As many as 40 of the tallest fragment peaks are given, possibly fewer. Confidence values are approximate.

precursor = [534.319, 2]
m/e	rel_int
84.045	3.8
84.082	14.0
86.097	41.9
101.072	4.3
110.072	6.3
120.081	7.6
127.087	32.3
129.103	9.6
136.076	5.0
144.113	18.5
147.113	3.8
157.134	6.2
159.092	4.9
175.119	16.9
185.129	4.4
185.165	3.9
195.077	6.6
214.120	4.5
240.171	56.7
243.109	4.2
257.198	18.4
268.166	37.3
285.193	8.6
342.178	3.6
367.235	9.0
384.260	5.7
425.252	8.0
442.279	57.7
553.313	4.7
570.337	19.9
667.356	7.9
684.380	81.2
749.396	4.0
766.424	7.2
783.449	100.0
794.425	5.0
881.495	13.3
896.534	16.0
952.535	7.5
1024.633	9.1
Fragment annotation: [(175.119, "y1 +R"), (442.279, "y4 +PGL"), (570.337, "y5 +Q"), (684.380, "y6 +N"), (783.449, "y7 +V"), (896.534, "y8 +L"), (285.193, "b2 +K(carb)L"), (384.260, "b3 +V"), (425.252, "y4-NH3"), (553.313, "y5-NH3"), (667.356, "y6-NH3"), (766.424, "y7-NH3"), (268.166, "b2-NH3"), (367.235, "b3-NH3"), (144.113, "a1"), (257.198, "a2"), (214.120, "internal VN"), (243.109, "internal NQ"), (342.178, "internal VNQ"), (84.045, "imm. Q-NH3"), (86.097, "imm. L/I"), (101.072, "imm. Q")]
Putative peptide: K(carb)LVNQPGLR
Probability: 85%
Other candidates: none in contention
Modifications: carbamylation on K1; Elemental formula: C46H82N16O13; Backbone bonds with an ion: 6 of 8; Observed mass: 1066.623 Da

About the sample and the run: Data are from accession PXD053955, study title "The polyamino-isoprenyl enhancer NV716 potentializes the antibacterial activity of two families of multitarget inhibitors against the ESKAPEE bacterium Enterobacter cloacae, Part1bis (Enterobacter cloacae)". The sample comes from Enterobacter cloacae. enzyme=trypsin. Mass spectrometer used: Q Exactive Plus. Processing: isotope clusters collapsed and converted to charge 1; other peaks left as measured.